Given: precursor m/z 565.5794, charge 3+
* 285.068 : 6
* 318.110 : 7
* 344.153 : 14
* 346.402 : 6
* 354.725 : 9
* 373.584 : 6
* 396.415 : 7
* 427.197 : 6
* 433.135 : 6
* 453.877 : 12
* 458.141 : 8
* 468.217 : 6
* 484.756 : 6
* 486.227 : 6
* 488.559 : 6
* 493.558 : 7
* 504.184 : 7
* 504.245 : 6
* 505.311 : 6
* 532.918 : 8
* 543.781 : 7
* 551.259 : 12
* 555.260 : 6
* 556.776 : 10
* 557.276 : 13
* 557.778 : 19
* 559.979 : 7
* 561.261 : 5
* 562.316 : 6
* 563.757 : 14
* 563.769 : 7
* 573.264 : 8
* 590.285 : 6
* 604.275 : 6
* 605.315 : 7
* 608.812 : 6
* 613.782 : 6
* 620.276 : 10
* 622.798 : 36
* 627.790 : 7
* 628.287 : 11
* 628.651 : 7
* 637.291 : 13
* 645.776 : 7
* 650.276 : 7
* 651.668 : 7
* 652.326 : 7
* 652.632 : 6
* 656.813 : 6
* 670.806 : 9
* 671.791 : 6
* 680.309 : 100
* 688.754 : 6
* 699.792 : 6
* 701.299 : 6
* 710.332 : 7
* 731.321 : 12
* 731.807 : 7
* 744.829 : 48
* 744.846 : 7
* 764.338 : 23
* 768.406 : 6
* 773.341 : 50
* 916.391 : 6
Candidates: {"SQQTQHKGFAMDEGM": "almost certain"}
PTMs: none
Elemental formula: C69H107N21O25S2
Theoretical neutral mass: 1693.7188 Da
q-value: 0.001
Measured neutral mass: 1693.716 Da
Order not shown by the fragments: S1-Q3, T4-Q5, K7-A10
Fragment matches: b3 (344.153), b5 (573.264), b6 (710.332), b10++ (557.276), b11++ (622.798), b12++ (680.309), b13++ (744.829), b14++ (773.341), y3-H2O (318.110), y4-H2O (433.135), y13-H2O++ (731.321), y13-NH3++ (731.807), b4-H2O (427.197), b5-H2O (555.260), b11-H2O++ (613.782), b12-NH3++ (671.791), b14-H2O++ (764.338)

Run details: This one is from Mus musculus. The study builds a DIA-MS peptidomics workflow for mouse plasma, using organ-derived peptides to make empirical spectral libraries. Peptide extracts from plasma and eleven organs were acquired by DDA and DIA, used to build libraries, and then applied to plasma DIA data. Conditions of this sample: material: muscle; extract: endogenous peptide extract. The peptides were not produced by a protease digestion step. The measurements were made on timsTOF HT.